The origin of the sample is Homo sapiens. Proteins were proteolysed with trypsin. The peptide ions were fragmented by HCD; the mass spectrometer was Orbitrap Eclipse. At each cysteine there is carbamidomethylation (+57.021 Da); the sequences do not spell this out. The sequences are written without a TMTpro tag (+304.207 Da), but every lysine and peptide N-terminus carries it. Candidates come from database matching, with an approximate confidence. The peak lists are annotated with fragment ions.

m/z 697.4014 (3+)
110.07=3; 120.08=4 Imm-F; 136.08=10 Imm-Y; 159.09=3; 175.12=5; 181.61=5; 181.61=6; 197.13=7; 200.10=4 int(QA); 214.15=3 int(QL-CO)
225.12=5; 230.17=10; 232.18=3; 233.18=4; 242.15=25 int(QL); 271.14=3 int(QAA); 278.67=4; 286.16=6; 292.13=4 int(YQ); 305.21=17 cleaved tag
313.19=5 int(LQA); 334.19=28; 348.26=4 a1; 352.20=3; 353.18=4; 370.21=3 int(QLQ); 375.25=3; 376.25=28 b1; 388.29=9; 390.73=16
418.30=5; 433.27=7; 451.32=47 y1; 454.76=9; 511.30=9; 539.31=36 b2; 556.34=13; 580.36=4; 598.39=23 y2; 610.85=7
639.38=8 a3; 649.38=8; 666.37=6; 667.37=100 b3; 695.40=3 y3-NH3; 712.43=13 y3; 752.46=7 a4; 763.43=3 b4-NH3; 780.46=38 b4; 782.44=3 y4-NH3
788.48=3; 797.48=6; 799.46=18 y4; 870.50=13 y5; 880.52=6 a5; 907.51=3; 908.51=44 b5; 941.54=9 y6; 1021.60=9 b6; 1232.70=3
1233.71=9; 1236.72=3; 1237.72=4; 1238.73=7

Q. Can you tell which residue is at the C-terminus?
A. K, lysine.

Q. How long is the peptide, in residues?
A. 13 residues long.

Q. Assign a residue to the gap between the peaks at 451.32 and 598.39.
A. A gap of 147.07 fits phenylalanine (F), residue mass 147.07.

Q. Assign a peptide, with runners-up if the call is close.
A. AYQLQLQAASNFK
Certainty: 0.99
Other possibilities: -

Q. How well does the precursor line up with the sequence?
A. Using the theoretical m/z of 697.4012, one obtains an error of +0.3 ppm.

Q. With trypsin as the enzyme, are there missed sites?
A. None.